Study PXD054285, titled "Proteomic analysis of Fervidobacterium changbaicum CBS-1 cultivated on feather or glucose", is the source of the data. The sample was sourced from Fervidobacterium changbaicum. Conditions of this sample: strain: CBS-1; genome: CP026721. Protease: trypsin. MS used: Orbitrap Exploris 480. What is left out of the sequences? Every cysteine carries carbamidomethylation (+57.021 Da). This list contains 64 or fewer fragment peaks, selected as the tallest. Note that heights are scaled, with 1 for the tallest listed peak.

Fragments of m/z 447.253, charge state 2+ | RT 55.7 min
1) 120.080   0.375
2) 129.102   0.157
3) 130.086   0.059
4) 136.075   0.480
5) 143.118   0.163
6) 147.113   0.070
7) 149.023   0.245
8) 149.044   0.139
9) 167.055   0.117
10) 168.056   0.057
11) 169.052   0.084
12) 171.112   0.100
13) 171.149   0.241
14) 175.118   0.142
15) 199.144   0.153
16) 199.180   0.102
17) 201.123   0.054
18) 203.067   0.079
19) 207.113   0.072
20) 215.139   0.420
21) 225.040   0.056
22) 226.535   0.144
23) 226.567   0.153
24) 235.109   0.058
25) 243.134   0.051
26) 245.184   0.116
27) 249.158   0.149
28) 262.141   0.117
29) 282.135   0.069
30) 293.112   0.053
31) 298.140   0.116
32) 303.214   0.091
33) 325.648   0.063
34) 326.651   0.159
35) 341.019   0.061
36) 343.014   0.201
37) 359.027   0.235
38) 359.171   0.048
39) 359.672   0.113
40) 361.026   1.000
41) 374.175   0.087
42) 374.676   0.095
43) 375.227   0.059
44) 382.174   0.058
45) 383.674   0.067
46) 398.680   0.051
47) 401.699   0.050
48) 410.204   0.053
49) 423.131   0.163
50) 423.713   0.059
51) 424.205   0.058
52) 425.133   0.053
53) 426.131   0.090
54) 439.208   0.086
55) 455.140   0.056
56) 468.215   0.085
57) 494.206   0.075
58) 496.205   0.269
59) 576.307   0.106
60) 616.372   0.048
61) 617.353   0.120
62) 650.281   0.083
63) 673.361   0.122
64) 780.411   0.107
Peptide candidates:
#1 LYELLDK (good)
Modifications: none; Share of listed intensity explained: 16%; Backbone bonds with an ion: 5 of 6; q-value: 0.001; Protein match: Phosphate butyryltransferase (CBS1_01035, A0ABX5QPS2); Protein positions: 4-10; Residues the ladder does not order: E3-L4
Peak labels: y1 (147.113); y2 (262.141); y3 (375.227); y5 (617.353); y6 (780.411); y1-H2O (129.102); y1-NH3 (130.086); a2 (249.158); Y immonium (136.075)